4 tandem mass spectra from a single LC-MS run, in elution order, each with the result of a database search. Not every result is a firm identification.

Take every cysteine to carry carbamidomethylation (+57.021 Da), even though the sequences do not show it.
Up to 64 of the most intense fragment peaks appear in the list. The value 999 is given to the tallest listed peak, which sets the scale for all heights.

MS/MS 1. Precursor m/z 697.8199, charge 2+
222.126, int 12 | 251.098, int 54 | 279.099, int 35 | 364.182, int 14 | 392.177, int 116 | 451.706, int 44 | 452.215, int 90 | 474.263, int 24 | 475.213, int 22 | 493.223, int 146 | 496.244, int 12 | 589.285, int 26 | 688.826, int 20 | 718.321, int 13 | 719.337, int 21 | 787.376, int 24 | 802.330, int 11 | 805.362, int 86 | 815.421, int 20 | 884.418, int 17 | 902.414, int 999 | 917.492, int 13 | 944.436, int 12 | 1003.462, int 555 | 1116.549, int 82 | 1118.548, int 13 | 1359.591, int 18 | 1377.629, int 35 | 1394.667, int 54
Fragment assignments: y4 (474.263), y5 +D (589.285), y6 +E (718.321), y7 +S (805.362), y8 +P (902.414), y8(2+) (451.706), y9 +T (1003.462), y10 +I (1116.549), b2 +DY (279.099), b3 +I (392.177), b4 +T (493.223), y8-H2O (884.418), b4-H2O (475.213), a2 (251.098), a3 (364.182), parent-H2O(2+) (688.826)
What it could be:
1. DYITPSEDEVAR	99%
Matched intensity: 87%
Bond coverage: 7 of 11
Protein's organism: Periconia digitata
Precursor neutral mass: 1393.625 Da

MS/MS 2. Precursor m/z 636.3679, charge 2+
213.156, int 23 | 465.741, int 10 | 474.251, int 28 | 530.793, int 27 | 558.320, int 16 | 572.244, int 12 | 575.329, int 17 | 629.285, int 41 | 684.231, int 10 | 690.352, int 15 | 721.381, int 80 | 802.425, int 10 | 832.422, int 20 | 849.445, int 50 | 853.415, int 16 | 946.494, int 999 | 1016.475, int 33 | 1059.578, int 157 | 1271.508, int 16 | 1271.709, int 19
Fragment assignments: y9 (946.494), y10 +L (1059.578), b2 +LV (213.156)
What it could be:
1. LVLTGVTLWGGR	35%
2. another sequence or form	65%
Precursor neutral mass: 1270.721 Da

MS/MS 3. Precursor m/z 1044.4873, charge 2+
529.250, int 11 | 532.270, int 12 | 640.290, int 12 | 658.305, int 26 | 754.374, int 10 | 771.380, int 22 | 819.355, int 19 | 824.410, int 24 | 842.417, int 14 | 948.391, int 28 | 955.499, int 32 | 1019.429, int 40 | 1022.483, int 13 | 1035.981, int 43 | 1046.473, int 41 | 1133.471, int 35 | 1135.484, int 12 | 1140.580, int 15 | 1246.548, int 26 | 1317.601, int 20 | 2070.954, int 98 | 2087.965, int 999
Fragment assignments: y8 (819.355), y9 +E (948.391), y10 +A (1019.429), y11 +N (1133.471), y12 +L (1246.548), y13 +A (1317.601), b7 (771.380), b8 +A (842.417), b9 +L (955.499), b11 +NA (1140.580), b6-H2O (640.290), b8-H2O (824.410), parent-NH3(2+) (1035.981), parent (2087.965)
What it could be:
1. SVVDQELALNAEDGDGSVNR	90%
Matched intensity: 86%
Bond coverage: 6 of 19
Protein's organism: Periconia digitata
Precursor neutral mass: 2086.960 Da

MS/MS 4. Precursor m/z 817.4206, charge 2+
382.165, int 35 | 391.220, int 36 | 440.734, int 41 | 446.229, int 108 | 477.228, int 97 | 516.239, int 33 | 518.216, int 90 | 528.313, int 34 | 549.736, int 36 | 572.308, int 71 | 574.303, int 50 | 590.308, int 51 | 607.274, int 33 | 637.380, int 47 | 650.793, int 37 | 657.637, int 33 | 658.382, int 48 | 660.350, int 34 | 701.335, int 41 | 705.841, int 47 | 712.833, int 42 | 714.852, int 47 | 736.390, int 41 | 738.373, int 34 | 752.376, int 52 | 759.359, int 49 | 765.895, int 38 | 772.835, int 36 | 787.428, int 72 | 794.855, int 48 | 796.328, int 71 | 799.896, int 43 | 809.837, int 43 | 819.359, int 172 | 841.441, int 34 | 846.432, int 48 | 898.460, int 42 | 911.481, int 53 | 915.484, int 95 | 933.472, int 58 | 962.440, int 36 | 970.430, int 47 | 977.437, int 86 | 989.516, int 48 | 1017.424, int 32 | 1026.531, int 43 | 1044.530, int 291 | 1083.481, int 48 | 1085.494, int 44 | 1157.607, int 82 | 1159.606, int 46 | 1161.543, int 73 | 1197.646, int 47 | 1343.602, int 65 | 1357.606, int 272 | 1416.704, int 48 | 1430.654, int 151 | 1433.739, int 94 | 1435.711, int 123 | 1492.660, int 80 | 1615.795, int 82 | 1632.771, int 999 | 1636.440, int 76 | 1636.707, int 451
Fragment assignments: y4 (446.229), y6 +VL (658.382), y7 +E (787.428), y8 +Q (915.484), y9 +E (1044.530), y10 +I (1157.607), y12 +FE (1433.739), b4 (477.228), b5 +I (590.308), y8-NH3 (898.460), y9-H2O (1026.531), y12-NH3 (1416.704), b5-H2O (572.308), b6-H2O (701.335)
What it could be:
1. TVFEIEQEVLNGQK	99%
Matched intensity: 22%
Bond coverage: 7 of 13
Protein's organism: Periconia digitata
Precursor neutral mass: 1632.827 Da

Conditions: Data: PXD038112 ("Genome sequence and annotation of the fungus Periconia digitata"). The analysed material came from Periconia digitata. Digestion enzyme: trypsin. Data were collected on timsTOF Pro.